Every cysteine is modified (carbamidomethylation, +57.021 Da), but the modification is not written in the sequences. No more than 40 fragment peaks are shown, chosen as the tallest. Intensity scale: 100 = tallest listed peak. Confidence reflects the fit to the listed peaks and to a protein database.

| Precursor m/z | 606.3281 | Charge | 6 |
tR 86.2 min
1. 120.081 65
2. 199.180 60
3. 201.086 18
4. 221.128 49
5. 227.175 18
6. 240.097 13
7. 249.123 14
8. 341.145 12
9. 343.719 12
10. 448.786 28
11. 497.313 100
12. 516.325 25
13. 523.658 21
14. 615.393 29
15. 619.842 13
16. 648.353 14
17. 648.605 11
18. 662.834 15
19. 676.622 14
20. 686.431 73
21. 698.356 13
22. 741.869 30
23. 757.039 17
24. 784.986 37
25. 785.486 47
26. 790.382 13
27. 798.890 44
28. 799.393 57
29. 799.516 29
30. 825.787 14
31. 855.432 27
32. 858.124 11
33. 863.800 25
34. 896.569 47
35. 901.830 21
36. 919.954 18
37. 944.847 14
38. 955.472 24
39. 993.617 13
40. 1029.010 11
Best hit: LLQQTFAELNSAFAGQNRRAHSAQPPLAVNRVK 0.90
Theoretical neutral mass: 3631.9448 Da
Mass error: -5.5 ppm
Cleavages seen: 9 of 32
Source protein: HECT-type E3 ubiquitin transferase (LOC113492745, A0A7E5VD20)
Residues: 2307-2339
Residues whose order the peaks leave open: Q3-L9, S11-Q24, N30-K33
Fragment matches: 516.33 -> y4, 615.39 -> y5, 686.43 -> y6, 343.72 -> y6++, 799.52 -> y7, 896.57 -> y8, 448.79 -> y8++, 993.62 -> y9, 497.31 -> y9++, 825.79 -> y23+++, 863.80 -> y24+++, 227.18 -> b2, 199.18 -> a2, 201.09 -> int(AE), 221.13 -> int(TF-CO), 249.12 -> int(TF), 120.08 -> immonium F

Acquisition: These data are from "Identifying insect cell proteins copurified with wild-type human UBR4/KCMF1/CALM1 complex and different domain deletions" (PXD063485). Origin (species): Trichoplusia ni. Recorded for this sample: strain: High Five cells; material: purified recombinant human UBR4/KCMF1/CALM1 complex with copurified insect proteins; extract: HisTrap affinity and size-exclusion purification. Proteins were proteolysed with trypsin. Mass spectrometer: Orbitrap Exploris 480. Fragmentation method: HCD.